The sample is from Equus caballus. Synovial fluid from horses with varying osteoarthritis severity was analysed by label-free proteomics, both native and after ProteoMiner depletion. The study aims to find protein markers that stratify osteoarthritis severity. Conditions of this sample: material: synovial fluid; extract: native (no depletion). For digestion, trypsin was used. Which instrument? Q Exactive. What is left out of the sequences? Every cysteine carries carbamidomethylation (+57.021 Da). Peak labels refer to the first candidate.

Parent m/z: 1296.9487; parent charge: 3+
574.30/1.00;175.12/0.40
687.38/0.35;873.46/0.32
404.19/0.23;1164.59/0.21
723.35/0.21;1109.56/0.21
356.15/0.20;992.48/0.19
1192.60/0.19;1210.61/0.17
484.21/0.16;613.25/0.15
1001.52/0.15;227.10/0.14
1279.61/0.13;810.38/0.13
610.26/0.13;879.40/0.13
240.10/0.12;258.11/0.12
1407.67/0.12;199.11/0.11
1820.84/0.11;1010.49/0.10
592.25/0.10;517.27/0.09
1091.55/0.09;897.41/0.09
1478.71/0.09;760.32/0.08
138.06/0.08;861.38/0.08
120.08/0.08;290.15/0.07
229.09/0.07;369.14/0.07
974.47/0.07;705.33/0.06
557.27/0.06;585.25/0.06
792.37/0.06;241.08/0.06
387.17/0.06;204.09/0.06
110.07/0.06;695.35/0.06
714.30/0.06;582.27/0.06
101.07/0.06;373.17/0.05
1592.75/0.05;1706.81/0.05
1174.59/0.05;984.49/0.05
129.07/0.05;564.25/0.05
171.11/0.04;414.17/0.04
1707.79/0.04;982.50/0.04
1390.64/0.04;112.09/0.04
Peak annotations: 175.12 y1+, 290.15 y2+, 404.19 y3+, 517.27 y4+, 574.30 y5+, 687.38 y6+, 873.46 y7+, 1001.52 y8+, 1164.59 y9+, 1279.61 y10+, 1407.67 y11+, 1478.71 y12+, 1592.75 y13+, 1706.81 y14+, 1820.84 y15+, 1390.64 y23++, 258.11 b2+, 610.26 b5+, 723.35 b6+, 810.38 b7+, 897.41 b8+, 1010.49 b9+, 1109.56 b10+, 1210.61 b11+, 387.17 y3-NH3+, 557.27 y5-NH3+, 984.49 y8-NH3+, 240.10 b2-H2O+, 241.08 b2-NH3+, 369.14 b3-NH3+, 592.25 b5-H2O+, 705.33 b6-H2O+, 792.37 b7-H2O+, 879.40 b8-H2O+, 992.48 b9-H2O+, 1091.55 b10-H2O+, 1192.60 b11-H2O+, 582.27 a5+, 695.35 a6+, 982.50 a9+, 171.11 int(IG), 199.11 int(TP), 227.10 int(PE), 229.09 int(NN), 356.15 int(PEE), 414.17 int(NNNA), 484.21 int(PEEQ), 613.25 int(PEEQE), 760.32 int(PEEQEF), 101.07 Imm-Q, 110.07 Imm-H, 112.09 Imm-R-NH3, 120.08 Imm-F
Sequence: EQQSHLSSIVTPEEQEFVNNNAQDYQWIGLNDR [0.99]
Modified residues: none
Molecular formula: C167H250N48O60
Precursor mass error: +6.6 ppm
Explained intensity: 92%
Cleavages seen: 23 of 32
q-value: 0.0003
Measured neutral mass: 3887.824 Da
Order not fixed by the main ion series: E1-Q2, Q3-H5, P12-V18